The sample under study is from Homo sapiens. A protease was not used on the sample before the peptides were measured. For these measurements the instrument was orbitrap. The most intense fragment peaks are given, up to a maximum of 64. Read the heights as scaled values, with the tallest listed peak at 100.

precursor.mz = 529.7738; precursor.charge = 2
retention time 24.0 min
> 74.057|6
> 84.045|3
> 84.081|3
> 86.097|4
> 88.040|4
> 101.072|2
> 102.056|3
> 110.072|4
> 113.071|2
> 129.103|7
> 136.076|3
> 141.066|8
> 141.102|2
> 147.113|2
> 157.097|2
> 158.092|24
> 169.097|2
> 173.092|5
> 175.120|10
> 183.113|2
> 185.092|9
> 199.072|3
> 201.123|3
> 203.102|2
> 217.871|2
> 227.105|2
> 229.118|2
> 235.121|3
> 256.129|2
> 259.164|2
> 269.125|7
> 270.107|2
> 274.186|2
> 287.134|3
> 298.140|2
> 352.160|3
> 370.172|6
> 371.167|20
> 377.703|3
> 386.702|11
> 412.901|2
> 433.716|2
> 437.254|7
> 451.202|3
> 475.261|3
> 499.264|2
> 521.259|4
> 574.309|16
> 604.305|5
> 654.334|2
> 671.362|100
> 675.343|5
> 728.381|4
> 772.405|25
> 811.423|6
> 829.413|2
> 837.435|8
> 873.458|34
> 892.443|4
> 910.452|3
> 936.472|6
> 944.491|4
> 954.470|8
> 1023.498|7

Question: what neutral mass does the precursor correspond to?
In daltons, 1057.533, from (m/z − 1.00728) × 2.

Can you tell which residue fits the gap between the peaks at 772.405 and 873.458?
The gap amounts to 101.053; the matching residue is threonine (T) at residue mass 101.048.

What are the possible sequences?
NATTPHYVR 0.99

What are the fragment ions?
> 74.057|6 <?>
> 84.045|3 <?>
> 84.081|3 <?>
> 86.097|4 <?>
> 88.040|4 <?>
> 101.072|2 <?>
> 102.056|3 <?>
> 110.072|4 <immonium H>
> 113.071|2 <?>
> 129.103|7 <?>
> 136.076|3 <immonium Y>
> 141.066|8 <?>
> 141.102|2 <?>
> 147.113|2 <?>
> 157.097|2 <?>
> 158.092|24 <a2>
> 169.097|2 <?>
> 173.092|5 <internal AT>
> 175.120|10 <y1>
> 183.113|2 <?>
> 185.092|9 <internal TT-H2O>
> 199.072|3 <?>
> 201.123|3 <?>
> 203.102|2 <internal TT>
> 217.871|2 <?>
> 227.105|2 <?>
> 229.118|2 <?>
> 235.121|3 <internal PH>
> 256.129|2 <?>
> 259.164|2 <?>
> 269.125|7 <b3-H2O>
> 270.107|2 <b3-NH3>
> 274.186|2 <y2>
> 287.134|3 <b3>
> 298.140|2 <?>
> 352.160|3 <?>
> 370.172|6 <b4-H2O>
> 371.167|20 <?>
> 377.703|3 <y6-H2O^2>
> 386.702|11 <y6^2>
> 412.901|2 <?>
> 433.716|2 <b8-H2O^2>
> 437.254|7 <y3>
> 451.202|3 <?>
> 475.261|3 <?>
> 499.264|2 <?>
> 521.259|4 <precursor-NH3^2>
> 574.309|16 <y4>
> 604.305|5 <?>
> 654.334|2 <y5-NH3>
> 671.362|100 <y5>
> 675.343|5 <?>
> 728.381|4 <?>
> 772.405|25 <y6>
> 811.423|6 <?>
> 829.413|2 <?>
> 837.435|8 <?>
> 873.458|34 <y7>
> 892.443|4 <?>
> 910.452|3 <?>
> 936.472|6 <?>
> 944.491|4 <y8>
> 954.470|8 <?>
> 1023.498|7 <?>

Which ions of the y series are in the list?
y1, y2, y3, y4, y5, y6, y7 and y8.

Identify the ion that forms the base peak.
For m/z 671.362, the assignment is y5: the last 5 residues (PHYVR), charge 1+.